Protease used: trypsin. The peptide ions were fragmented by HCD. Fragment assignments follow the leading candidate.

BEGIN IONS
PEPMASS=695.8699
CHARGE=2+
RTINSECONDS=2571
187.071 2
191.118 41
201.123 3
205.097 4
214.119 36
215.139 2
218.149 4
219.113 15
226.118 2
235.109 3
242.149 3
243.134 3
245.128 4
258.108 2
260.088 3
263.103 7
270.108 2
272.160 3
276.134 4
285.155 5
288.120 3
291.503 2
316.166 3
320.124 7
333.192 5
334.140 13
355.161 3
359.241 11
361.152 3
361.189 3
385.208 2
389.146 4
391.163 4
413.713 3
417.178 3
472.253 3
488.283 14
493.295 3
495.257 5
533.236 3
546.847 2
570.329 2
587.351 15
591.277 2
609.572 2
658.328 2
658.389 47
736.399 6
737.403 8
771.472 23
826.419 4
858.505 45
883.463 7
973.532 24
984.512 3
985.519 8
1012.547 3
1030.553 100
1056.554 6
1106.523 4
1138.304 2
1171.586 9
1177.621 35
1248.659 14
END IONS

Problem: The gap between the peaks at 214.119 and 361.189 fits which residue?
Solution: The difference is 147.070, which corresponds to phenylalanine (F), residue mass 147.068.

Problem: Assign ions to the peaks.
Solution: 359.24 y3 +ALR, 488.28 y4 +E, 587.35 y5 +V, 658.39 y6 +A, 771.47 y7 +L, 858.51 y8 +S, 973.53 y9 +D, 1030.55 y10 +G, 1177.62 y11 +F, 1248.66 y12 +A, 214.12 b3 +AAA, 361.19 b4 +F, 533.24 b6 +GD, 570.33 y5-NH3, 1012.55 y10-H2O, 333.19 a4, 201.12 internal-SL, 205.10 internal-FG, 260.09 internal-GDS, 272.16 internal-SLA, 276.13 internal-AFG, 320.12 internal-FGD, 391.16 internal-AFGD

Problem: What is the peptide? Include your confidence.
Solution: AAAFGDSLAVEALR (very high, 99%)
Probable co-eluting peptide: AFDATFLQNYAK (2+), giving 218.15 y2, 219.11 b2, 334.14 b3, 495.26 y4, 736.40 y6, 883.46 y7, 984.51 y8